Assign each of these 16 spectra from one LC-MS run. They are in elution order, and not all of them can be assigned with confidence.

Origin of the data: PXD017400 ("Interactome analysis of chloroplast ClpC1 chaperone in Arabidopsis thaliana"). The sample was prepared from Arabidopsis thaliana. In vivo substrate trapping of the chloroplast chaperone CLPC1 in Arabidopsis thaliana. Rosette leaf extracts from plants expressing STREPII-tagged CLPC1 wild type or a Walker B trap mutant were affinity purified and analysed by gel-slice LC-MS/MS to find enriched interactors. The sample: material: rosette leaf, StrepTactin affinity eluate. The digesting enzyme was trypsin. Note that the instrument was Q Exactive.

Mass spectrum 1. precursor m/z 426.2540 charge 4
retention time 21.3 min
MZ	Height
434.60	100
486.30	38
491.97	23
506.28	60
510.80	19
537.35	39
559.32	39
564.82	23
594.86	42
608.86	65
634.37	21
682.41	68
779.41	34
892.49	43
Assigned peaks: y6+ (682.41), y12+++ (491.97), b6+ (779.41), b7+ (892.49), b8++ (510.80), b9++ (559.32), b10++ (608.86)
Top hit: DLK(+57.02)EHVIKPVIPEK
How sure: doubtful
Other contenders: DLKEH(+57.02)VIKPVIPEK (doubtful); DLKE(+57.02)HVIKPVIPEK (doubtful)
Localization is not certain.
Neutral mass: 1700.987 Da

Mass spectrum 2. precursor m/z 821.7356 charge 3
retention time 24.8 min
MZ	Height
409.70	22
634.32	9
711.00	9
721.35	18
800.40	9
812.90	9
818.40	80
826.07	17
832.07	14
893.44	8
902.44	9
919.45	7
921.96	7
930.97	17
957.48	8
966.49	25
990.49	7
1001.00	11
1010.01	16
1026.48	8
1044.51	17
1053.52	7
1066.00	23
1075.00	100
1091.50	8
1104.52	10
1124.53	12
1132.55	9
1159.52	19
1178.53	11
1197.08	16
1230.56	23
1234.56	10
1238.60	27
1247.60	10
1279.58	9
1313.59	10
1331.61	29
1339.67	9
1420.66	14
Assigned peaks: y9+ (1044.51), y10+ (1159.52), y9-H2O+ (1026.48), prec-CH4SO+++ (800.40)
Top hit: SFHGLVVAHALN(+0.98)GDEQGAM(+15.99)HSLR
How sure: tentative
Other contenders: SFHGLVVAHALNGDEQGAM(+15.99)HSLR at M+1 (doubtful)
A deamidated peptide is hard to tell from a heavier isotope of the unmodified one.
Neutral mass: 2462.185 Da

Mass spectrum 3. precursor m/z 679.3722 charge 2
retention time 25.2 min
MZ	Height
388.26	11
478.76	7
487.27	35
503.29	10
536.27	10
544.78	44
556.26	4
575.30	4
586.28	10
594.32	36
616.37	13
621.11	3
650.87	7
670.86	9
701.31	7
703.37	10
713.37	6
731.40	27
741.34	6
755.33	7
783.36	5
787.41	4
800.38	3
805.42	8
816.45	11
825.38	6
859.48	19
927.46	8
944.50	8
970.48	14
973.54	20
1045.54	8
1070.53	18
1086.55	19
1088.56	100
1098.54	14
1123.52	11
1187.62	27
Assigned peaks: y3+ (388.26), y4+ (503.29), y5+ (616.37), y6+ (731.40), y7+ (859.48), y8+ (973.54), y8++ (487.27), y9+ (1088.56), y9++ (544.78), y10+ (1187.62), y10++ (594.32), y11++ (650.87), b9+ (970.48), b10+ (1098.54), y8-NH3++ (478.76), y9-NH3++ (536.27), prec-NH3++ (670.86)
Top hit: GLVN(+0.98)NKDLDQLK
How sure: confident
Other contenders: -
Neutral mass: 1356.730 Da

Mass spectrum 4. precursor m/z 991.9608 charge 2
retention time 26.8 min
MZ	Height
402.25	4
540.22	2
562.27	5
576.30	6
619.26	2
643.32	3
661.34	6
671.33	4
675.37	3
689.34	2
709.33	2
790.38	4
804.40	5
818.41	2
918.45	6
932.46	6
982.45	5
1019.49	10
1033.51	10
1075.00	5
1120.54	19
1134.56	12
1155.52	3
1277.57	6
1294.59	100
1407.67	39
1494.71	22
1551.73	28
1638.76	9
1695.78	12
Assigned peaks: y4+ (402.25), y5+ (562.27), y6+ (661.34), y7+ (790.38), y8+ (918.45), y9+ (1019.49), y10+ (1120.54), y11+ (1294.59), y12+ (1407.67), y13+ (1494.71), y14+ (1551.73), y15+ (1638.76), y16+ (1695.78), b8+ (689.34), y11-NH3+ (1277.57), b8-H2O+ (671.33)
Top hit: VGMGSGSIC(+71.04)TTQEVC(+57.02)AVGR
How sure: fairly confident
Other contenders: -
Neutral mass: 1981.907 Da

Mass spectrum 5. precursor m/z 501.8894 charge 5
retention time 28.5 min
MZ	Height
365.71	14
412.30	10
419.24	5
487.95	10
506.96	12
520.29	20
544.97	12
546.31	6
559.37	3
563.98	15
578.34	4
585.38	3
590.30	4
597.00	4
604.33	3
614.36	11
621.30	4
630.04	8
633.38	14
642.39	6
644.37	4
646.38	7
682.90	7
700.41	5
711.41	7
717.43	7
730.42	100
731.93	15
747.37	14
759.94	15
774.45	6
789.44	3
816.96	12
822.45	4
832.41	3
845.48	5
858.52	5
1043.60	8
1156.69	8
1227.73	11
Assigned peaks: y3+ (419.24), y4+ (520.29), y5+ (633.38), y6+ (730.42), y7+ (858.52), y9+ (1043.60), y10+ (1156.69), y11+ (1227.73), y11++ (614.36), y12++ (711.41), y13++ (759.94), y13+++ (506.96), y14++ (816.96), y14+++ (544.97), y15++ (845.48), y15+++ (563.98), y16+++ (597.00), b6+ (717.43), b5-H2O+ (585.38), b6-NH3+ (700.41)
Top hit: KIIFTNVGNPH(+57.02)ALGQKPLTFPR
How sure: tentative
Other contenders: (+57.02)-KIIFTNVGNPHALGQKPLTFPR (doubtful); K(+57.02)IIFTNVGNPHALGQKPLTFPR (doubtful)
Localization is not certain.
Neutral mass: 2504.411 Da

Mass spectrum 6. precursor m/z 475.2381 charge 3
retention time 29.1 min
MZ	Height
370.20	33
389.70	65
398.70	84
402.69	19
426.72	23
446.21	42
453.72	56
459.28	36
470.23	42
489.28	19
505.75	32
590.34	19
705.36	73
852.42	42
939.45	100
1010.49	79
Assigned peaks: y4+ (489.28), y6+ (705.36), y7+ (852.42), y7++ (426.72), y8+ (939.45), y8++ (470.23), y9+ (1010.49), y9++ (505.75)
Top hit: LNWASFS(+27.99)TGEKR
How sure: doubtful
Other contenders: LNWASFST(+27.99)GEKR (doubtful)
Localization is not certain.
Neutral mass: 1422.692 Da

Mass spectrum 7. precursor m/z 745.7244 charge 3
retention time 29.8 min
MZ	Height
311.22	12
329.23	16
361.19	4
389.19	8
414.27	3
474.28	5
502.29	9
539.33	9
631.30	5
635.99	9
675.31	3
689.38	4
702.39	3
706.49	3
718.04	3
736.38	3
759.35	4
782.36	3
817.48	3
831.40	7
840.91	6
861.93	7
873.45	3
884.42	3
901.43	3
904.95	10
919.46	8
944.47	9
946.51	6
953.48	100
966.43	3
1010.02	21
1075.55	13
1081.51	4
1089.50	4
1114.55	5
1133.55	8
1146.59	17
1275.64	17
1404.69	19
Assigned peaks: y7+ (689.38), y8+ (817.48), y9+ (946.51), y10+ (1075.55), y11+ (1146.59), y12+ (1275.64), y13+ (1404.69), y17++ (904.95), y18++ (953.48), y18+++ (635.99), y19++ (1010.02), y18-H2O++ (944.47)
Top hit: SKLPSGFIEEAEEKDSGLVAK at M+1
How sure: confident
Other contenders: -
Neutral mass: 2234.151 Da (M+1 peak)

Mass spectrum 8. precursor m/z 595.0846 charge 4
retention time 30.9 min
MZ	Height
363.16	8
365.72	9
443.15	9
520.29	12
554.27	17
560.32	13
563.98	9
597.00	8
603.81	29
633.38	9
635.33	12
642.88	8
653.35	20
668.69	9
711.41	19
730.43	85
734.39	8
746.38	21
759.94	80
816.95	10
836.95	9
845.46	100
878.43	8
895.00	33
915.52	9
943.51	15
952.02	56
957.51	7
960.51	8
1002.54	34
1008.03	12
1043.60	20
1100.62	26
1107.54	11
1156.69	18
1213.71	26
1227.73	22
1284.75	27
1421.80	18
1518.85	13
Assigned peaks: y4+ (520.29), y5+ (633.38), y6+ (730.43), y6++ (365.72), y8+ (1043.60), y9+ (1100.62), y10+ (1213.71), y11+ (1284.75), y11++ (642.88), y12+ (1421.80), y12++ (711.41), y13+ (1518.85), y13++ (759.94), y14++ (816.95), y15++ (845.46), y15+++ (563.98), y16++ (895.00), y16+++ (597.00), y17++ (952.02), y18++ (1002.54), y18+++ (668.69), y15-NH3++ (836.95), y17-NH3++ (943.51), int. FTN (363.16)
Top hit: IIFTNVGNPHALGQK(+57.02)PLTFPR
How sure: leaning
Other contenders: -
Neutral mass: 2376.309 Da

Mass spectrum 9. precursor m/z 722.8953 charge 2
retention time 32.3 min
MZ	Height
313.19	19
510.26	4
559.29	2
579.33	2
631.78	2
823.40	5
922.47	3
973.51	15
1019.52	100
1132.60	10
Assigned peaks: y5+ (579.33), y7+ (823.40), y8+ (922.47), y9+ (1019.52), y9++ (510.26), y10+ (1132.60), b3+ (313.19)
Top hit: IAQIPVS(+27.99)EAYLGR
How sure: doubtful
Other contenders: -
Neutral mass: 1443.776 Da

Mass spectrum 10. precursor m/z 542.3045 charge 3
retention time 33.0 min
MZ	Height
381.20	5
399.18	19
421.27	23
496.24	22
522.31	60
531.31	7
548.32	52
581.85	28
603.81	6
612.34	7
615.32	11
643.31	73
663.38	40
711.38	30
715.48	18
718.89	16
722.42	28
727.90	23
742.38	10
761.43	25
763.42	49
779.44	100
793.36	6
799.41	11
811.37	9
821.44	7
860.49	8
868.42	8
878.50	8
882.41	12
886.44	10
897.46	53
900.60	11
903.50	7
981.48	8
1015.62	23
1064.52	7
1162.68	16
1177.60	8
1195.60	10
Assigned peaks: y7+ (715.48), y8+ (900.60), y9+ (1015.62), y10+ (1162.68), y10++ (581.85), y11++ (663.38), y12++ (727.90), y13++ (763.42), b8+ (981.48), y12-H2O++ (718.89)
Top hit: VAEYFDK(+57.02)AVTIALK
How sure: leaning
Other contenders: -
Neutral mass: 1623.892 Da

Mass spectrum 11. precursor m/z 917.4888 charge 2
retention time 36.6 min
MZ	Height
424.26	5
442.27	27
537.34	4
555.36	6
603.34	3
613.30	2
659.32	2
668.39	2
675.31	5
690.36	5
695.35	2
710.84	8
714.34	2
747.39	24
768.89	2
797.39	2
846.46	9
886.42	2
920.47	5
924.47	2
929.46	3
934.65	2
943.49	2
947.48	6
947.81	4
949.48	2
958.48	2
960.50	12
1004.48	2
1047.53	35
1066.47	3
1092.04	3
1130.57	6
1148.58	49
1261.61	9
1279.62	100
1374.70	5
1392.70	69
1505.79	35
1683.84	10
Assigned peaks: y5+ (603.34), y6+ (690.36), y7+ (747.39), y8+ (846.46), y9+ (960.50), y10+ (1047.53), y11+ (1148.58), y12+ (1279.62), y13+ (1392.70), y14+ (1505.79), b4+ (442.27), y11-H2O+ (1130.57), y12-H2O+ (1261.61), y13-H2O+ (1374.70), b4-H2O+ (424.26), b5-H2O+ (537.34), b6-H2O+ (668.39)
Top hit: NTLLIMTSNVGSS(+27.99)VIEK
How sure: leaning
Other contenders: -
Neutral mass: 1832.963 Da

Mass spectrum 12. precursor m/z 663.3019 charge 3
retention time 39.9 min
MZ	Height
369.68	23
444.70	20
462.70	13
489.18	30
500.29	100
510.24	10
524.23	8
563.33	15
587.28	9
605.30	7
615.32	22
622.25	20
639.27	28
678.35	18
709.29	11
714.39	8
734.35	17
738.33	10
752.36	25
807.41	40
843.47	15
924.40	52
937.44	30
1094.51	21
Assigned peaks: y4+ (500.29), y5+ (639.27), y6+ (738.33), y6++ (369.68), y8+ (924.40), y8++ (462.70), y10+ (1094.51), y5-NH3+ (622.25), y9-H2O++ (510.24), int. PFEDYG (709.29)
Top hit: EIPFEDYGLGEVDPEVR with an aluminium ion in place of three protons (+23.958 Da) (unlocalised)
How sure: tentative
Other contenders: -
Neutral mass: 1986.884 Da

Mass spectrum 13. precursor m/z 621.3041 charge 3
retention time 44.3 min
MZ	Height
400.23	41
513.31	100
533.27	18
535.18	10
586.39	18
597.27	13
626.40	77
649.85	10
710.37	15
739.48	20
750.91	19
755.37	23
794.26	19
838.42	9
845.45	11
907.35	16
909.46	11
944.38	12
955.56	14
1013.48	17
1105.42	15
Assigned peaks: y3+ (400.23), y4+ (513.31), y5+ (626.40), y6+ (739.48), y8+ (955.56), b4+ (535.18), b7+ (794.26), b10-H2O+ (1105.42)
Top hit: SFFESGDLSELLIQPR with an aluminium ion in place of three protons (+23.958 Da); the site is not settled
How sure: tentative
Other contenders: -
Neutral mass: 1860.890 Da

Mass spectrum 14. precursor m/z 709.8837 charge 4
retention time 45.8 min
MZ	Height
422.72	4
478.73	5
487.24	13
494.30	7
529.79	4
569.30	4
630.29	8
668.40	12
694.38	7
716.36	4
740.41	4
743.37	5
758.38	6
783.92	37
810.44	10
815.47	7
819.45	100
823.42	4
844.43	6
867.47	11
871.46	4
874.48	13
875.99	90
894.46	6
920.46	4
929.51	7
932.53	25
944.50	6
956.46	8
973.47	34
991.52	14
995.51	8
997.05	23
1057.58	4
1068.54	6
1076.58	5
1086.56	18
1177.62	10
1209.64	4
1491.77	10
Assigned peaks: y6+ (758.38), y8+ (973.47), y8++ (487.24), y9+ (1086.56), b15++ (819.45), b16++ (875.99), b17++ (932.53), y8-NH3+ (956.46), y8-NH3++ (478.73), y9-H2O+ (1068.54), b15-H2O++ (810.44), b16-NH3++ (867.47)
Top hit: DTPDILSKIVDVLVQ(+0.98)LLNTEEPVER
How sure: doubtful
Other contenders: DTPDILSKIVDVLVQLLNTEEPVER at M+1 (doubtful)
A deamidated peptide is hard to tell from a heavier isotope of the unmodified one.
Neutral mass: 2835.506 Da

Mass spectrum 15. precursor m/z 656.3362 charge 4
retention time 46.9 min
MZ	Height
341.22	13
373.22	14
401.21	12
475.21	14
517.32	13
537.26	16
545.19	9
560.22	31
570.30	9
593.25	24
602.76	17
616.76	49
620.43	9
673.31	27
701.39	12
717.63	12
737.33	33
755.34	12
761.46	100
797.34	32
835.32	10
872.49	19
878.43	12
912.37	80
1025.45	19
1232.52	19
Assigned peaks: y7+ (761.46), b10++ (560.22), b11+ (1232.52), b11++ (616.76), b12++ (673.31), b13++ (737.33), y8-NH3+ (872.49)
Top hit: NVGHEISENDLLQLFQPFGVITK with an aluminium ion in place of three protons (+23.958 Da) (unlocalised)
How sure: tentative
Other contenders: -
Neutral mass: 2621.316 Da

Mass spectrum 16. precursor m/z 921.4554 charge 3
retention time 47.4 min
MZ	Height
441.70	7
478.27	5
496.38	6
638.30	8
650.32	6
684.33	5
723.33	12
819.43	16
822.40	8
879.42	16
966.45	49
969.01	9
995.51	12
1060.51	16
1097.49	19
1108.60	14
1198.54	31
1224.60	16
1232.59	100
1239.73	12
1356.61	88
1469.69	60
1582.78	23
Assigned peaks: y5+ (723.33), y6+ (822.40), y7+ (879.42), y8+ (966.45), y9+ (1097.49), y10+ (1198.54), y12+ (1356.61), y13+ (1469.69), y14+ (1582.78), y22++ (1232.59), b7-NH3+ (684.33), int. LNHL (478.27)
Top hit: LANPTFGDLNHLISATMSGVTC(+57.02)C(+57.02)LR(+14.02)
How sure: tentative
Other contenders: -
Neutral mass: 2761.344 Da